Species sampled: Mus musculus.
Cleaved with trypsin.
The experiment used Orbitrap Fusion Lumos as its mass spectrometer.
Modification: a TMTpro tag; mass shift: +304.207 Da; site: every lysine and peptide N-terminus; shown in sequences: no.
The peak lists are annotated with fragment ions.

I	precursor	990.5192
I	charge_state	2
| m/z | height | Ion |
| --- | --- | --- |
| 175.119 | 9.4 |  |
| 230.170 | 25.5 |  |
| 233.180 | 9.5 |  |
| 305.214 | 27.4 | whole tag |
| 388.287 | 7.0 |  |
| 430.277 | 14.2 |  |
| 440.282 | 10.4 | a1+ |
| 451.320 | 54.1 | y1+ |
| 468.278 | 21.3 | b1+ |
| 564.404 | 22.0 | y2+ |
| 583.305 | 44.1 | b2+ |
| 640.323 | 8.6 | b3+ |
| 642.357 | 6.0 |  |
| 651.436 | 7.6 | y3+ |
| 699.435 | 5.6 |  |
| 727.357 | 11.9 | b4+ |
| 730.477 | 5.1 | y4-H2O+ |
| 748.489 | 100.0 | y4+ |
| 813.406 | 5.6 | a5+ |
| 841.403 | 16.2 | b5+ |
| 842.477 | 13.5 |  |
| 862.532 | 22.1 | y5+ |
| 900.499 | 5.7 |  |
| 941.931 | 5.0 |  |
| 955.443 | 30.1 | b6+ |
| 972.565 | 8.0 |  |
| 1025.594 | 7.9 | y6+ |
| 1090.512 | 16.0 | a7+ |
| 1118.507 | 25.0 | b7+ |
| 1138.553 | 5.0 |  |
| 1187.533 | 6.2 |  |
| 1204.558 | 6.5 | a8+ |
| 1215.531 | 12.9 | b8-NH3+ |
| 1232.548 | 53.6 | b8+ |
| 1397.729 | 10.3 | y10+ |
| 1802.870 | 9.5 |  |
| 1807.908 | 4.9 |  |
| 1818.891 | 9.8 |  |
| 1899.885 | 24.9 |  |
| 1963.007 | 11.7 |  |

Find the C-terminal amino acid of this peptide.
K, lysine.

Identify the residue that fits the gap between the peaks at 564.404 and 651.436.
Taking the difference yields 87.032, in agreement with serine (S), residue mass 87.032.

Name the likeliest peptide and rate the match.
YDGSNNYNPSLK - very strong, 99%